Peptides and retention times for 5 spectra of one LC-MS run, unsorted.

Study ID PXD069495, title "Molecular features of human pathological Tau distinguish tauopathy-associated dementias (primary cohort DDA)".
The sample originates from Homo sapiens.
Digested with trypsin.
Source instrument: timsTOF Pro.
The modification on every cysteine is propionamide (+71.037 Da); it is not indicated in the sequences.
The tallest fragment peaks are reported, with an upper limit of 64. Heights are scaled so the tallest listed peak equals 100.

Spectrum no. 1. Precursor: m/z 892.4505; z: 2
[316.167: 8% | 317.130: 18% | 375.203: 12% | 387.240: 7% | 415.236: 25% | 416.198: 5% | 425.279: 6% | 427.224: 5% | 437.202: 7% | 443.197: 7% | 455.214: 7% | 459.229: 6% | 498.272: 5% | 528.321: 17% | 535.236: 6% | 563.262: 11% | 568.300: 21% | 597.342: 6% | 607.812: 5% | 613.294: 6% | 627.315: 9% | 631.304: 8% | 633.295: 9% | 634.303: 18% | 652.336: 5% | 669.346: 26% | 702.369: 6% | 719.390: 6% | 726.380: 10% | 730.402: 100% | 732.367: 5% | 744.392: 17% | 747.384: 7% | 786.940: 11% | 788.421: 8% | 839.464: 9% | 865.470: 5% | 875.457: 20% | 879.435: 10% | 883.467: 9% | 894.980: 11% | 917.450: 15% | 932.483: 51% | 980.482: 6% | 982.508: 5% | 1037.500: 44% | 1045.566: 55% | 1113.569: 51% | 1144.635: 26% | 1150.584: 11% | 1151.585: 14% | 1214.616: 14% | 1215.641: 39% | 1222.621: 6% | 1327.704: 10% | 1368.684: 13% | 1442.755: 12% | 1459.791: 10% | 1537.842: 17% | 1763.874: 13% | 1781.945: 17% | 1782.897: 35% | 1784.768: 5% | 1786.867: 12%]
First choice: CAAVFALGTFVGNSAER
Assignment confidence: confident, 99%
Annotated peaks:
* 1037.500 = y10
* 317.130 = b3
* 634.303 = b6
* 1151.585 = b11
* 1368.684 = y13
* 375.203 = y3
* 563.262 = b5
* 1150.584 = y11
* 879.435 = y8
* 633.295 = y6
* 747.384 = b7
* 719.390 = a7
* 980.482 = y9
* 732.367 = y7
* 416.198 = b4
RT: 77.8 min

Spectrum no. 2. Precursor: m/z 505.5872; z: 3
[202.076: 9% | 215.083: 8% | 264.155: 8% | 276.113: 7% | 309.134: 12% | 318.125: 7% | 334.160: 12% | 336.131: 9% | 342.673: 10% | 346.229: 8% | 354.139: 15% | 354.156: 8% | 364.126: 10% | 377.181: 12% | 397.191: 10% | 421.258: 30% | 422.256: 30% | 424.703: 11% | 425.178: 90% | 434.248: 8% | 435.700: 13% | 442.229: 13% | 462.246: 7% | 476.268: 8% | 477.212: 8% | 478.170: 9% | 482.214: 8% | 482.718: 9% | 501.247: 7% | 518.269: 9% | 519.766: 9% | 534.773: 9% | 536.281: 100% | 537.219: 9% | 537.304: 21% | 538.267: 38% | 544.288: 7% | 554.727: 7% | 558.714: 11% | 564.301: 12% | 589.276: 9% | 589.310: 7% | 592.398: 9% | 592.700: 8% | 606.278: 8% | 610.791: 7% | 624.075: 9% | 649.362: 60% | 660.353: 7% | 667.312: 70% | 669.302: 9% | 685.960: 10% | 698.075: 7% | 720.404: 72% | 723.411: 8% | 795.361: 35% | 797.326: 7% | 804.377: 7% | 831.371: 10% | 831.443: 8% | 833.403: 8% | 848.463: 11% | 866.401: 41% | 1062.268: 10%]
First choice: DTHALEQALDFVR
Assignment confidence: fairly confident, 90%
Annotated peaks:
* 536.281 = y4
* 425.178 = b4
* 720.404 = y6
* 667.312 = b6
* 649.362 = y5
* 866.401 = b8
* 538.267 = b5
* 795.361 = b7
* 421.258 = y3
* 354.139 = b3
* 442.229 = int(ALEQ)
* 334.160 = b6 2+
* 424.703 = b8-H2O 2+
* 848.463 = y7
* 518.269 = y4-H2O
* 336.131 = b3-H2O
* 831.443 = y7-NH3
RT: 73.0 min

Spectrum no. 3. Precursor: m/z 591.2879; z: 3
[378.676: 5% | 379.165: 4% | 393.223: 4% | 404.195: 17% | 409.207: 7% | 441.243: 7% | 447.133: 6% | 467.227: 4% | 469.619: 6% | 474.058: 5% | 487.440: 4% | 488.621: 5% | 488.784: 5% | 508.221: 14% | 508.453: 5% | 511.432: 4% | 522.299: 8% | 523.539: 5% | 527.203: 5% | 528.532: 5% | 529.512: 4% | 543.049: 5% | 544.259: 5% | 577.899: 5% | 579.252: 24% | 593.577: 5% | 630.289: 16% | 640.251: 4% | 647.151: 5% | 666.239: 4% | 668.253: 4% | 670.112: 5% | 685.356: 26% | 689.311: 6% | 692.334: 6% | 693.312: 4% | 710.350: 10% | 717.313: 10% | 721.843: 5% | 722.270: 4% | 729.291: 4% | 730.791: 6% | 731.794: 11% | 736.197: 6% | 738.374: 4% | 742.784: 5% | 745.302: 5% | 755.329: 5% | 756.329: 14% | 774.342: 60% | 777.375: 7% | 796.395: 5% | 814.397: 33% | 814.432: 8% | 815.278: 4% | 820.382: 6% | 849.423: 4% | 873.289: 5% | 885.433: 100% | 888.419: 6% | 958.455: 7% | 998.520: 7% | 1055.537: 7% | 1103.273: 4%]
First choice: KM[Oxidation]GAPESGLAEYLFDK
Assignment confidence: confident, 99%
Annotated peaks:
* 885.433 = y7
* 774.342 = b8
* 814.397 = y6
* 685.356 = y5
* 404.195 = b4
* 630.289 = b6
* 756.329 = b8-H2O
* 710.350 = b8-CH4SO
* 958.455 = b10
* 1055.537 = y9
* 409.207 = y3
* 998.520 = y8
* 544.259 = b11 2+
* 379.165 = b8-NH3 2+
RT: 63.4 min

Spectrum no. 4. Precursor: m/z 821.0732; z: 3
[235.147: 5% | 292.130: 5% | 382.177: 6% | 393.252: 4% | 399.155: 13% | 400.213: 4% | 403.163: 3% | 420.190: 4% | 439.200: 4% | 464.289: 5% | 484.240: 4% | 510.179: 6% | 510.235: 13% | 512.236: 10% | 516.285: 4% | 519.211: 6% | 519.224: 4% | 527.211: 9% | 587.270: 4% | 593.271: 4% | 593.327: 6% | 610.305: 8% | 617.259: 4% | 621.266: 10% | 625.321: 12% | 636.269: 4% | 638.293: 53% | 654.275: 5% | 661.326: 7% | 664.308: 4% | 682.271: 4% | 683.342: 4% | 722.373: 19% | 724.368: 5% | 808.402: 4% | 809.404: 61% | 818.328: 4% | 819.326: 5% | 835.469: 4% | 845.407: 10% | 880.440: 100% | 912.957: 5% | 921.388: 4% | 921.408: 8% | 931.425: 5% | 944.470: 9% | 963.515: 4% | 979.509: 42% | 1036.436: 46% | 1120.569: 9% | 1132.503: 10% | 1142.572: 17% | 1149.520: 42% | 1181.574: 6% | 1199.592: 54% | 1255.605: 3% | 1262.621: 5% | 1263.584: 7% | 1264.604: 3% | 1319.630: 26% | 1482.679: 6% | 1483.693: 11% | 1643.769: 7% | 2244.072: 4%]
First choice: AFYQQPDADIIGYVASEEAFVK
Assignment confidence: confident, 99%
Annotated peaks:
* 880.440 = y8
* 809.404 = y7
* 1199.592 = y11
* 638.293 = b5
* 1036.436 = b9
* 1149.520 = b10
* 979.509 = y9
* 1319.630 = b12
* 722.373 = y6
* 1142.572 = y10
* 510.235 = b4
* 625.321 = int(PDADII)
* 512.236 = int(PDADI)
* 621.266 = b5-NH3
* 1132.503 = b10-NH3
* 921.408 = b8
* 593.327 = y5
* 1181.574 = y11-H2O
* 382.177 = b3
* 1482.679 = b13
* 292.130 = int(YQ)
* 464.289 = y4
* 393.252 = y3
* 420.190 = int(YQQ)
* 439.200 = int(FYQ)
RT: 95.7 min

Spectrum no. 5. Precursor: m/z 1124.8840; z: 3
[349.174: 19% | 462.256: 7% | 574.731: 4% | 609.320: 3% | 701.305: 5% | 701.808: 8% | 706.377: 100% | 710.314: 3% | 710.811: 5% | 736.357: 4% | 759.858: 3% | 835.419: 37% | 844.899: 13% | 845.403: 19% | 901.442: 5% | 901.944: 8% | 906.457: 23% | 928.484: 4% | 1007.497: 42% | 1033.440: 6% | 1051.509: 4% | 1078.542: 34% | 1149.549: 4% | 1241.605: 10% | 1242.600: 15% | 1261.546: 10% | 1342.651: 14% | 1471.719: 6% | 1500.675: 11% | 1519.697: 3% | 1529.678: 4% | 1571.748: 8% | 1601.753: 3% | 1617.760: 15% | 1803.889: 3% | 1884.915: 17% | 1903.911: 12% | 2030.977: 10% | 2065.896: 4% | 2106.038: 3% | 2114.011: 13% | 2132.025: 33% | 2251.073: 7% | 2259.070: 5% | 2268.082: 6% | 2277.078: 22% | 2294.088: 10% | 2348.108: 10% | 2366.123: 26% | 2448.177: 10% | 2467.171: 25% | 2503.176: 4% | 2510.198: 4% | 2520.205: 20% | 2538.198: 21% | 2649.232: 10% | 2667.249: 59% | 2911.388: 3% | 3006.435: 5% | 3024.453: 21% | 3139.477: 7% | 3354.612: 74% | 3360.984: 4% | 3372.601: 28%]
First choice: VENHYDFQDIASVVALTQTYATAEPFIDSK
Assignment confidence: confident, 99%
Annotated peaks:
* 706.377 = y6
* 2667.249 = b24
* 1007.497 = y9
* 835.419 = y7
* 1078.542 = y10
* 2132.025 = b19
* 2366.123 = b21
* 2467.171 = b22
* 906.457 = y8
* 2277.078 = b20-H2O
* 2538.198 = b23
* 3024.453 = b27
* 2520.205 = b23-H2O
* 845.403 = b15 2+ M+1
* 349.174 = y3
* 1884.915 = b17-H2O
* 1242.600 = y11 M+1
* 1617.760 = b14
* 1342.651 = y12
* 844.899 = b15 2+
* 2114.011 = b19-H2O
* 1500.675 = b13-H2O
* 2348.108 = b21-H2O
* 1261.546 = b10
* 2030.977 = b18
* 2649.232 = b24-H2O
* 1241.605 = y11
* 901.944 = b16 2+ M+1
* 1571.748 = y14
* 701.808 = b12-NH3 2+
* 462.256 = y4
* 3139.477 = b28
* 1033.440 = b8
* 901.442 = b16 2+
* 3006.435 = b27-H2O
* 701.305 = b12-H2O 2+
* 574.731 = b9 2+
* 2911.388 = b26
* 609.320 = y5
* 710.314 = b12 2+
* 759.858 = b13 2+
RT: 98.5 min